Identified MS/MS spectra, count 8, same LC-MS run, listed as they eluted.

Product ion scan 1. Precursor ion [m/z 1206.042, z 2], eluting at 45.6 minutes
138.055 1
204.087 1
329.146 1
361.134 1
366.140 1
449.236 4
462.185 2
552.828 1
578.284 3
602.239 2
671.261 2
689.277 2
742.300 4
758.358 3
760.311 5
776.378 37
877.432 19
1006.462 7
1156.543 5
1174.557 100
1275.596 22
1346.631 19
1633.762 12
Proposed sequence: TSGTDTGSASAEATPAETPTESGASK
How sure: 0.90
Species: Toxoplasma gondii
Fragment matches: 329.146 b(4)-H2O, 361.134 internal SGTD, 449.236 y(5), 462.185 b(5), 578.284 y(6), 602.239 b(7)-H2O, 689.277 b(8)-H2O, 758.358 y(8)-H2O, 760.311 b(9)-H2O, 776.378 y(8), 877.432 y(9), 1006.462 y(10), 1156.543 y(12)-H2O, 1174.557 y(12), 1275.596 y(13), 1346.631 y(14), 1633.762 y(17)

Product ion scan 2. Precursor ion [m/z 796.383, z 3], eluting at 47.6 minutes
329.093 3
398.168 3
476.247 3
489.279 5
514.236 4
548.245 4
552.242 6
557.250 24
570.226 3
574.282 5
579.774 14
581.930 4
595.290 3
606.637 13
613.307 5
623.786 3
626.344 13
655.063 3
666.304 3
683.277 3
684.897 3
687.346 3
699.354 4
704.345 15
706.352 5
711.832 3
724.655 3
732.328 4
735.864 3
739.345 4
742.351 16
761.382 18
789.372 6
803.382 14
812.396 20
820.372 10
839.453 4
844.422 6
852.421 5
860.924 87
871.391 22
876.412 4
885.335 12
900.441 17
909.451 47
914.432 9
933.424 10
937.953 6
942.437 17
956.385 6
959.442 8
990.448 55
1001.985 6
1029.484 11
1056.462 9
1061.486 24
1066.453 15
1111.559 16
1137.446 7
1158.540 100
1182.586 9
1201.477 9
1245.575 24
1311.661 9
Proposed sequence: ATPDAGGPPPDTGAAGNTNVHAAATR
How sure: 0.90
Species: Toxoplasma gondii
Fragment matches: 398.168 internal PDAGG, 489.279 y(5), 552.242 b(7)-H2O, 626.344 y(6), 706.352 y(15)(2+), 803.382 y(17)-H2O(2+), 812.396 y(17)(2+), 839.453 y(8), 852.421 y(18)-NH3(2+), 860.924 y(18)(2+), 900.441 y(19)-H2O(2+), 909.451 y(19)(2+), 937.953 y(20)(2+), 1001.985 y(22)(2+), 1111.559 y(11), 1158.540 y(25)(2+), 1182.586 y(12)
Looks chimeric with: RGNGEVEEANGAASSASDEEMM(+15.99)K, charge 3, m/z 795.67; its peaks: 514.236 b(5), 613.307 b(6), 683.277 y(5), 742.351 b(7), 871.391 b(8), 885.335 y(7), 1201.477 y(11)

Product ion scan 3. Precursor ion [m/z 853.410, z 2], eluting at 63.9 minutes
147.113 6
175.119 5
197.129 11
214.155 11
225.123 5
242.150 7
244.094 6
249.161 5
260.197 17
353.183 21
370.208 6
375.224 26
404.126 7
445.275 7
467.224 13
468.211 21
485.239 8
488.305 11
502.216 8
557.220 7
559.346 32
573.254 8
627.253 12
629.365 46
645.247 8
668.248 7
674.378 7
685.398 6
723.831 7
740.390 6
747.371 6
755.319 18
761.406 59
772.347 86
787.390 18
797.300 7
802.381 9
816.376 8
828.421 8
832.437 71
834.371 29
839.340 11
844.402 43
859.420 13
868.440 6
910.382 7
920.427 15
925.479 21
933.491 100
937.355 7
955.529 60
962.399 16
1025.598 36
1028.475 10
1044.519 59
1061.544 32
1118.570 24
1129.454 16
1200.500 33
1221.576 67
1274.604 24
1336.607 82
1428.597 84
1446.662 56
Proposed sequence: QLQDC(+57.02)QTASDAIDLK
How sure: 0.99
Species: Toxoplasma gondii
Fragment matches: 147.113 y(1), 214.155 a(2), 225.123 b(2)-NH3, 242.150 b(2), 244.094 internal QD, 260.197 y(2), 353.183 b(3)-NH3, 370.208 b(3), 375.224 y(3), 404.126 internal QDC(+57.02), 467.224 b(4)-H2O, 468.211 b(4)-NH3, 485.239 b(4), 488.305 y(4), 559.346 y(5), 627.253 b(5)-H2O, 674.378 y(6), 723.831 y(13)-H2O(2+), 755.319 b(6)-H2O, 761.406 y(7), 832.437 y(8), 844.402 precursor-H2O(2+), 933.491 y(9), 1044.519 y(10)-NH3, 1061.544 y(10), 1129.454 b(10)-H2O, 1200.500 b(11)-H2O, 1221.576 y(11), 1336.607 y(12), 1428.597 b(13)-H2O, 1446.662 y(13)-H2O

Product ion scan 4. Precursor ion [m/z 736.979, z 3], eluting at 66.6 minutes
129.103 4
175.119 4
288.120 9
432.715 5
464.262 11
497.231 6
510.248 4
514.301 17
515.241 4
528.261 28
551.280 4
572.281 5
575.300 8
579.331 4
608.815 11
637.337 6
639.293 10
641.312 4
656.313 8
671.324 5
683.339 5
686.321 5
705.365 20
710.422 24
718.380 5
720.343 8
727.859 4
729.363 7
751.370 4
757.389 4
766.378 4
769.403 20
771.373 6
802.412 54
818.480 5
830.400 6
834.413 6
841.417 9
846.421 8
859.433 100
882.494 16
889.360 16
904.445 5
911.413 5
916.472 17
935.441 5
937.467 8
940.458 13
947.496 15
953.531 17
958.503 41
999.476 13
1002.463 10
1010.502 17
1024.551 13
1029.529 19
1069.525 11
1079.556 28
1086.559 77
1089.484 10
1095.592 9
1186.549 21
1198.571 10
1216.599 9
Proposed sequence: GSGC(+57.02)C(+57.02)C(+57.02)SSEEAAALLQPHM(+15.99)K
How sure: 0.90
Species: Toxoplasma gondii
Fragment matches: 129.103 y(1)-H2O, 464.262 y(4)-CH4SO, 510.248 y(4)-H2O, 528.261 y(4), 639.293 y(5)-NH3, 656.313 y(5), 769.403 y(6), 882.494 y(7), 953.531 y(8), 1024.551 y(9), 1095.592 y(10)

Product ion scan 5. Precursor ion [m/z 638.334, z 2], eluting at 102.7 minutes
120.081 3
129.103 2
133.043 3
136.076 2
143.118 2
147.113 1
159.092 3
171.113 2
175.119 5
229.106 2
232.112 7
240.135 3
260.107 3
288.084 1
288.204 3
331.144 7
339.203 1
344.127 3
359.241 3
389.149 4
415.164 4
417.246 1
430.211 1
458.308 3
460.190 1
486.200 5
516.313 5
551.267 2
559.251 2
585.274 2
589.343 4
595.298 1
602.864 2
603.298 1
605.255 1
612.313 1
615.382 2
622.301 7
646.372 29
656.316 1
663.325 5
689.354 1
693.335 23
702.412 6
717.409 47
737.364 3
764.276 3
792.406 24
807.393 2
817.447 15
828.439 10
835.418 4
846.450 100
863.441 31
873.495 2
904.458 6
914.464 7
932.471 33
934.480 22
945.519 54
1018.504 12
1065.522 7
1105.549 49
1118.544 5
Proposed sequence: AVC(+57.02)VEAGMVALR
How sure: 0.99
Species: Toxoplasma gondii
Fragment matches: 133.043 imm C(cam), 143.118 a(2), 171.113 b(2), 175.119 y(1), 232.112 internal VC(+57.02)-CO, 260.107 internal VC(+57.02), 288.204 y(2), 331.144 b(3), 359.241 y(3), 389.149 internal C(+57.02)VE, 430.211 b(4), 458.308 y(4), 460.190 internal C(+57.02)VEA, 559.251 b(5), 589.343 y(5), 646.372 y(6), 717.409 y(7), 828.439 y(8)-H2O, 846.450 y(8), 945.519 y(9), 1105.549 y(10)
Looks chimeric with: DPMAAVAASMASR, charge 2, m/z 639.30; its peaks: 344.127 b(3), 415.164 b(4), 486.200 b(5), 585.274 b(6), 622.301 y(6), 693.335 y(7), 792.406 y(8), 863.441 y(9), 934.480 y(10), 1065.522 y(11)

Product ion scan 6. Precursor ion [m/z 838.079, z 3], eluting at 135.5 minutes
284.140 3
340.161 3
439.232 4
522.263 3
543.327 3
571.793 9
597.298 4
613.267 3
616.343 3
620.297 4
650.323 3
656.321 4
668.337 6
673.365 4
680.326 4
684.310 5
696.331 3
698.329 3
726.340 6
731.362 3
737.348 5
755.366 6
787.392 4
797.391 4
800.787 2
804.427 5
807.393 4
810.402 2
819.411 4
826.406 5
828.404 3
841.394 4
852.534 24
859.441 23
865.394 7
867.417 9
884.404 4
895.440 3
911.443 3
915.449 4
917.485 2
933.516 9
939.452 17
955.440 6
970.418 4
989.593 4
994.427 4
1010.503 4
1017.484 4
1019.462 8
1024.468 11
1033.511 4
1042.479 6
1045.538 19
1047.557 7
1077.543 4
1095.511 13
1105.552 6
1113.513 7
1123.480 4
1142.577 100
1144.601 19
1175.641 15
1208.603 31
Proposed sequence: SAPGGQVTQSEASAVPWWQQNVGK
How sure: 0.90
Species: Toxoplasma gondii
Fragment matches: 284.140 internal PW, 340.161 internal PGGQ, 439.232 internal PGGQV, 571.793 y(9)(2+), 597.298 b(7), 673.365 y(6), 680.326 b(8)-H2O, 726.340 internal PWWQQ, 826.406 b(9), 859.441 y(7), 895.440 b(10)-H2O, 1024.468 b(11)-H2O, 1042.479 b(11), 1045.538 y(8), 1095.511 b(12)-H2O, 1113.513 b(12), 1142.577 y(9)

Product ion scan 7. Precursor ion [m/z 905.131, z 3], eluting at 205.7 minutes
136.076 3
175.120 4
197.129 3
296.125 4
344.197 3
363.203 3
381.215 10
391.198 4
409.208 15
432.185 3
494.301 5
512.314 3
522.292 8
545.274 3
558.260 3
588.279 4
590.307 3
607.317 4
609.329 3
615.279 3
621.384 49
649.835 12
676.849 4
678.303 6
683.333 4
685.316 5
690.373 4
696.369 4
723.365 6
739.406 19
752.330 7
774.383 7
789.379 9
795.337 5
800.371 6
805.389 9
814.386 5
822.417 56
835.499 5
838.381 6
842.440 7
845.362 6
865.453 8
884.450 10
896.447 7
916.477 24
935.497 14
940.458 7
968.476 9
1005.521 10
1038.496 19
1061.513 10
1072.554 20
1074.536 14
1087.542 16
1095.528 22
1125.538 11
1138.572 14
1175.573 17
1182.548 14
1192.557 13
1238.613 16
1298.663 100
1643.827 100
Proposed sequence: EPSLIVSSAWPTFPEHAQDPVLHR
How sure: 0.90
Fragment matches: 175.120 y(1), 197.129 internal PV, 296.125 b(3)-H2O, 409.208 b(4)-H2O, 432.185 internal SSAW, 522.292 b(5)-H2O, 621.384 y(5), 649.835 y(11)(2+), 723.365 y(12)(2+), 822.417 y(14)(2+), 935.497 y(8), 1038.496 b(19)-NH3(2+), 1072.554 y(9), 1087.542 y(19)(2+), 1095.528 b(20)(2+), 1298.663 y(11), 1643.827 y(14)

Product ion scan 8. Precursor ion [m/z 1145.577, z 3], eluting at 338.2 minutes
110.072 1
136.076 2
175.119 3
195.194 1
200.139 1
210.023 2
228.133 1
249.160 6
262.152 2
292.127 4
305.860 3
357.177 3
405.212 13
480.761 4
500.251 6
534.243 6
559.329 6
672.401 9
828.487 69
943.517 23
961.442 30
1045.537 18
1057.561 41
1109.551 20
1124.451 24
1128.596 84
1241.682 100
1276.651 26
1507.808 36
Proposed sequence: LYQVEYAM(+15.99)EAIGHAGTC(+57.02)LGILANDGVLLAAER
How sure: 0.90
Species: Homo sapiens
Fragment matches: 110.072 imm H, 136.076 imm Y, 175.119 y(1), 200.139 internal QV-CO, 228.133 internal QV, 249.160 a(2), 292.127 internal YQ, 357.177 internal QVE, 405.212 b(3), 672.401 y(6), 828.487 y(8), 943.517 y(9), 1045.537 y(21)-H2O(2+), 1057.561 y(10), 1128.596 y(11), 1241.682 y(12)

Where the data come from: The study covers Homo sapiens and Toxoplasma gondii RH. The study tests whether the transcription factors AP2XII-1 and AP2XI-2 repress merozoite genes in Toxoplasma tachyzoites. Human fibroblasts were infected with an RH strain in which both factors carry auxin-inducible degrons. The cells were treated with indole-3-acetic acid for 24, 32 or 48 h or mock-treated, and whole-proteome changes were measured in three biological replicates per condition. Conditions of this sample: strain: RH AP2XII-1 mAID / AP2XI-2 mAID; material: infected human foreskin fibroblast cells; genotype: AP2XII-1 and AP2XI-2 conditional double knockdown (auxin-inducible degron); treatment: indole-3-acetic acid (AP2 depletion); time: 48 h; medium: DMEM with 10% fetal bovine serum. Peptides were generated by digestion with trypsin. Measured on Q Exactive HF.